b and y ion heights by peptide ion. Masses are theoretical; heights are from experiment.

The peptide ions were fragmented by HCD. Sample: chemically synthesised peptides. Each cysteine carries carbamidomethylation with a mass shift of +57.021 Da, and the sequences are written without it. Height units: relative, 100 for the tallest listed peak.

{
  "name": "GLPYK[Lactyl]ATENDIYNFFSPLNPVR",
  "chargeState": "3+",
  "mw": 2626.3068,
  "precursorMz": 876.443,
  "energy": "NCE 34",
  "mz": [171.113,175.119,268.166,348.214,371.240,391.730,485.283,598.367,631.345,695.420,702.382,782.452,803.430,929.520,932.472,1076.589,1161.542,1190.632,1274.626,1353.695],
  "I": [8,28,7,14,24,4,17,11,15,85,8,100,5,93,11,30,19,33,5,15],
  "ann": ["b2","y1","b3","y6++","y3","y7++","y4","y5","b5","y6","b6","y7","b7","y8","b8","y9","b10","y10","b11","y11"]
}

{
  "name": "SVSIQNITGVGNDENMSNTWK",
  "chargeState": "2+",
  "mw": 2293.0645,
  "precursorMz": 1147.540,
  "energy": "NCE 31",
  "mz": [147.113,187.108,274.140,333.192,387.224,434.240,548.283,635.315,766.355,843.457,880.398,900.479,954.431,999.547,1009.441,1124.468,1170.611,1238.511,1285.638,1295.532,1394.600,1451.622,1528.724,1552.670,1665.754,1779.797],
  "I": [35,20,43,28,8,6,19,37,29,3,16,3,6,20,4,10,2,7,2,67,15,50,13,100,17,38],
  "ann": ["y1","b2","b3","y2","b4","y3","y4","y5","y6","b8","y7","b9","y17++","b10","y8","y9","b12","y10","b13","y11","y12","y13","b15","y14","y15","y16"]
}

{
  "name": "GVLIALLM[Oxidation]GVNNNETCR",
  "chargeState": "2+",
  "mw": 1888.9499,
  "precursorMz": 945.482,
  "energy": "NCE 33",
  "mz": [157.097,175.119,270.181,383.265,454.302,565.240],
  "I": [37,8,100,42,12,4],
  "ann": ["b2","y1","b3","b4","b5","y4"]
}

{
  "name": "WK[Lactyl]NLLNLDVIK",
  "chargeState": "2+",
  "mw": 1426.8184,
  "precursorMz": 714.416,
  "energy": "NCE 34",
  "mz": [147.113,260.197,359.265,387.203,474.292,501.246,587.376,614.330,701.419,814.503,841.457,927.587,1041.630,1069.568,1241.746],
  "I": [42,28,16,44,18,26,12,10,35,53,3,33,100,8,35],
  "ann": ["y1","y2","y3","b2","y4","b3","y5","b4","y6","y7","b6","y8","y9","b8","y10"]
}

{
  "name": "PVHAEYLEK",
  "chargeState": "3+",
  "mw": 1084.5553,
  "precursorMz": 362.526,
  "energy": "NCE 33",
  "mz": [147.113,167.597,197.128,203.116,267.637,276.155,334.187,349.169,389.239,405.224,445.224,534.267,552.303,681.345,697.330,752.383],
  "I": [100,22,14,10,18,57,100,6,34,31,25,63,24,8,44,22],
  "ann": ["y1","b3++","b2","b4++","b5++","y2","b3","b6++","y3","b4","y7++","b5","y4","y5","b6","y6"]
}

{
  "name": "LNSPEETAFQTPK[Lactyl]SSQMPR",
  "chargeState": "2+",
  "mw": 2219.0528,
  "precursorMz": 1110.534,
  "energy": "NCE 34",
  "mz": [175.119,228.134,272.172,1002.504,1103.551,1231.610],
  "I": [57,24,39,100,48,31],
  "ann": ["y1","b2","y2","y8","y9","y10"]
}

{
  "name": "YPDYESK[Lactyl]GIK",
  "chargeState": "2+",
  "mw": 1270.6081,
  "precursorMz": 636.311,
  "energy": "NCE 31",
  "mz": [147.113,260.197,261.123,317.218,376.150,448.740,506.253,517.334,539.214,554.780,563.259,733.409,755.288,896.472,1011.499,1108.552],
  "I": [100,3,7,8,17,1,1,5,3,83,3,20,1,23,41,16],
  "ann": ["y1","y2","b2","y3","b3","y7++","y8++","y4","b4","y9++","b9++","y6","b6","y7","y8","y9"]
}